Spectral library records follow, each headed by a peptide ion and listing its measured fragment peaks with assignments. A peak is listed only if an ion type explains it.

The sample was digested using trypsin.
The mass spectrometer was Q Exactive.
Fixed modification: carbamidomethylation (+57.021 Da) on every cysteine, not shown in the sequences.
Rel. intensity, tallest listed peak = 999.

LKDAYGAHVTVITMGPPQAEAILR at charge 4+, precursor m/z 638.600
897.519, Intensität 999 [y8]
994.564, Intensität 285 [y9]
672.408, Intensität 279 [y6]
1155.606, Intensität 234 [b11]
110.072, Intensität 186 [imm(H)]
800.466, Intensität 172 [y7]
1351.740, Intensität 166 [b13-H2O]
472.325, Intensität 158 [y4]
1038.525, Intensität 153 [b10-H2O]
104.054, Intensität 152 [imm(M)]
1056.549, Intensität 151 [b10]
175.119, Intensität 148 [y1]
1369.756, Intensität 135 [b13]
601.369, Intensität 130 [y5]
1268.702, Intensität 122 [b12]
783.437, Intensität 112 [y7-NH3]
136.076, Intensität 108 [imm(Y)]
1137.608, Intensität 106 [b11-H2O]
226.119, Intensität 105 [PQ internal]
1557.811, Intensität 99 [b15]
155.082, Intensität 93 [GP internal]
856.428, Intensität 80 [b8]
1051.586, Intensität 78 [y10]
1127.625, Intensität 75 [a11]
127.087, Intensität 75 [GP-CO internal]
880.482, Intensität 67 [y8-NH3]
242.186, Intensität 60 [b2]
272.125, Intensität 48 [AEA internal]
271.177, Intensität 43 [y2-NH3]
201.087, Intensität 43 [AE internal]
955.496, Intensität 38 [b9]
323.173, Intensität 38 [PPQ internal]
315.169, Intensität 36 [KDA internal]
401.288, Intensität 35 [y3]
288.204, Intensität 35 [y2]
967.504, Intensität 34 [b19-NH3 2+]
308.172, Intensität 33 [AHV internal]
237.136, Intensität 32 [HV internal]
205.101, Intensität 31 [TM-CO internal]
102.056, Intensität 31 [imm(E)]
233.096, Intensität 30 [TM internal]
201.124, Intensität 29 [VT internal]
357.213, Intensität 28 [b3]
Conf.: near certain, 98%

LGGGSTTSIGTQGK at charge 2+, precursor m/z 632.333
490.264, Intensität 999 [y5]
690.379, Intensität 639 [y7]
603.348, Intensität 480 [y6]
171.113, Intensität 474 [b2]
204.135, Intensität 451 [y2]
791.428, Intensität 393 [y8]
1150.575, Intensität 388 [y13]
129.103, Intensität 338 [y1-H2O]
315.167, Intensität 330 [y3-NH3]
332.193, Intensität 249 [y3]
472.254, Intensität 199 [y5-H2O]
433.242, Intensität 197 [y4]
314.182, Intensität 180 [y3-H2O]
892.475, Intensität 173 [y9]
130.087, Intensität 167 [y1-NH3]
147.113, Intensität 157 [y1]
115.051, Intensität 133 [GG internal]
202.083, Intensität 110 [GGS internal]
228.135, Intensität 106 [b3]
159.077, Intensität 99 [GT internal]
259.104, Intensität 92 [GGGS internal]
186.124, Intensität 92 [y2-H2O]
172.072, Intensität 89 [GGG internal]
141.066, Intensität 76 [GT-H2O internal]
979.508, Intensität 64 [y10]
1093.559, Intensität 63 [y12]
1036.529, Intensität 63 [y11]
773.411, Intensität 54 [y8-H2O]
212.104, Intensität 50 [TQ-H2O internal]
101.072, Intensität 49 [imm(Q)]
201.124, Intensität 47 [SI internal]
183.113, Intensität 47 [SI-H2O internal]
230.113, Intensität 42 [TQ internal]
184.072, Intensität 41 [GGS-H2O internal]
Conf.: very likely, 90%
Competing matches: IGGGSTTSIGTQGK (long shot, 10%)

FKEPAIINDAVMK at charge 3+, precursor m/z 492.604
129.103, Intensität 999 [y1-H2O]
301.115, Intensität 969 [NDA internal]
677.333, Intensität 721 [y6]
278.154, Intensität 708 [y2]
120.082, Intensität 677 [imm(F)]
573.305, Intensität 424 [b5]
147.113, Intensität 416 [y1]
686.385, Intensität 352 [b6]
400.184, Intensität 335 [NDAV internal]
405.214, Intensität 317 [b3]
276.172, Intensität 314 [b2]
286.141, Intensität 310 [DAV internal]
790.414, Intensität 241 [y7]
448.261, Intensität 224 [y4]
104.054, Intensität 217 [imm(M)]
130.087, Intensität 209 [y1-NH3]
377.222, Intensität 206 [y3]
563.291, Intensität 176 [y5]
426.234, Intensität 146 [KEPA internal]
282.182, Intensität 135 [PAI internal]
414.199, Intensität 116 [INDA internal]
343.162, Intensität 114 [IND internal]
387.205, Intensität 60 [b3-H2O]
660.300, Intensität 59 [y6-NH3]
431.230, Intensität 54 [y4-NH3]
298.140, Intensität 51 [EPA internal]
556.279, Intensität 49 [b5-NH3]
102.055, Intensität 49 [imm(E)]
411.225, Intensität 48 [EPAI internal]
Conf.: near certain, 99%